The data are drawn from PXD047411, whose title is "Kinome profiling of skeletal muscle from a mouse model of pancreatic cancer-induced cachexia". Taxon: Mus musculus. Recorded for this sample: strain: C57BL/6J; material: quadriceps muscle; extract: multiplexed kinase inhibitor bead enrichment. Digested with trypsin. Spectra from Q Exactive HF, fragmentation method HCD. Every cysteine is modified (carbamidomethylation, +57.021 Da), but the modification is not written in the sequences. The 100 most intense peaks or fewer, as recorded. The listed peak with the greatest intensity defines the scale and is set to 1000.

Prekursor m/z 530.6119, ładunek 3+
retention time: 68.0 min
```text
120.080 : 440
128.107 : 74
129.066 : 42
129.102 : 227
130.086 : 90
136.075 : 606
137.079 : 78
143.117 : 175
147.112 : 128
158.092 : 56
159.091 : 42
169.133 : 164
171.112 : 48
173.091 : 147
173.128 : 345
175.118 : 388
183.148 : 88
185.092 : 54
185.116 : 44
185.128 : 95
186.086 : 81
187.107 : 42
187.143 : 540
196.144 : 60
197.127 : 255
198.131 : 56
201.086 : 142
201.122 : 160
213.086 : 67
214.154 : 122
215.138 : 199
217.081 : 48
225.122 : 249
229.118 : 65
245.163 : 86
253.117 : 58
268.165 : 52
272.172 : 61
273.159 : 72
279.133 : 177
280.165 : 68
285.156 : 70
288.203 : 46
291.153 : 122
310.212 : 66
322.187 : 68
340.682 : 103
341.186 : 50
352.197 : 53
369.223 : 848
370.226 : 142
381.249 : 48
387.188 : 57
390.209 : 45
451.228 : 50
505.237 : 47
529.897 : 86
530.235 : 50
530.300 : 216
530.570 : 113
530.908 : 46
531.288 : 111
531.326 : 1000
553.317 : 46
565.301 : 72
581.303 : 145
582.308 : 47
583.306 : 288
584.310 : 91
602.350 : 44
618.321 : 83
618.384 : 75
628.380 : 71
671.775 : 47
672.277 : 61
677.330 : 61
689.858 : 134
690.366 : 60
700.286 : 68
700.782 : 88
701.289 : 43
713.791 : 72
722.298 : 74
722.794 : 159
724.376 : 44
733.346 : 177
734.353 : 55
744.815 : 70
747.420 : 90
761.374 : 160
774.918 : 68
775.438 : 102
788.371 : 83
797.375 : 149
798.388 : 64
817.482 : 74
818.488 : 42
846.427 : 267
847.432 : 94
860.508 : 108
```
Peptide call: PVLASDPLSEPDPPR
Conf.: 90%
Mods: none | Elemental formula: C70H112N18O24 | Calculated monoisotopic mass: 1588.8097 Da | Precursor error: +2.6 ppm | Bond coverage: 9 of 14 | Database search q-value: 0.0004
Peak labels:
| m/z | ion |
|---|---|
| 369.22 | y3 |
| 175.12 | y1 |
| 583.31 | b6 |
| 197.13 | b2 |
| 169.13 | a2 |
| 797.38 | y7 |
| 581.30 | y5 |
| 370.23 | y3 iso1 |
| 291.15 | y5^2 |
| 775.44 | b8-H2O |
| 584.31 | b6 iso1 |
| 565.30 | b6-H2O |
| 310.21 | b3 |
| 272.17 | y2 |
| 387.19 | int(LASD) |
| 158.09 | y1-NH3 |
| 198.13 | b2 iso1 |
| 352.20 | y3-NH3 |
| 381.25 | b4 |
| 582.31 | y5 iso1 |
| 185.12 | y3^2 |